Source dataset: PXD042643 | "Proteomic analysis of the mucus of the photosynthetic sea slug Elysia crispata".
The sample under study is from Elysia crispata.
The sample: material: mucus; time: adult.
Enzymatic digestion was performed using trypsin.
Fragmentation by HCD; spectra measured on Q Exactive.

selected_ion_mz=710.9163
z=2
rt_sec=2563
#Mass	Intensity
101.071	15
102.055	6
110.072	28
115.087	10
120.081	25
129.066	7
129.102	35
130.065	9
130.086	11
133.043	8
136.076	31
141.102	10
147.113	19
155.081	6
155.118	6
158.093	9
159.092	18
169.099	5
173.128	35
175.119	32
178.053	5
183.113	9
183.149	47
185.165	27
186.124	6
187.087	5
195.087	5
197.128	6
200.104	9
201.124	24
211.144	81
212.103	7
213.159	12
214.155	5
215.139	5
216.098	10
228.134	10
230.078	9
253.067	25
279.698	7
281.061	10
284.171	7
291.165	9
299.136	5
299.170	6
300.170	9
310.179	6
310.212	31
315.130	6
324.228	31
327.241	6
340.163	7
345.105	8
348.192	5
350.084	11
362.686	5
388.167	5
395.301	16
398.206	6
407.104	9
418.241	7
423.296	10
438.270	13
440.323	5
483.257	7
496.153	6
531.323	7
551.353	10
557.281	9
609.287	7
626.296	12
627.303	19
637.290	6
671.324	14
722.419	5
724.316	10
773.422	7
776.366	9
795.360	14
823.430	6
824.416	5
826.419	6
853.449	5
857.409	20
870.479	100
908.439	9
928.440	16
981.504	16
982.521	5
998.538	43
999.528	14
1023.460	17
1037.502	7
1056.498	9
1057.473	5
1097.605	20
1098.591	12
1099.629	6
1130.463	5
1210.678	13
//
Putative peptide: LPLVQPNQITAAR
Confidence: 99%
Mods: none; Elemental formula: C63H109N19O18; Mass error: -1.2 ppm; Intensity explained: 39%; Bonds covered: 8 of 12; Protein: Uncharacterized protein (RRG08_014433, A0AAE1D5B4); Position in protein: 261-273; Organism: Elysia crispata
Peak annotations:
175.119: y1 +R
418.241: y4 +TAA
531.323: y5 +I
773.422: y7 +NQ
870.479: y8 +P
998.538: y9 +Q
1097.605: y10 +V
1210.678: y11 +L
211.144: b2 +LP
324.228: b3 +L
423.296: b4 +V
551.353: b5 +Q
158.093: y1-NH3
300.170: y3-NH3
853.449: y8-NH3
981.504: y9-NH3
183.149: a2
395.301: a4
310.212: internal-PLV
340.163: internal-QPN
438.270: internal-PLVQ
101.071: immonium Q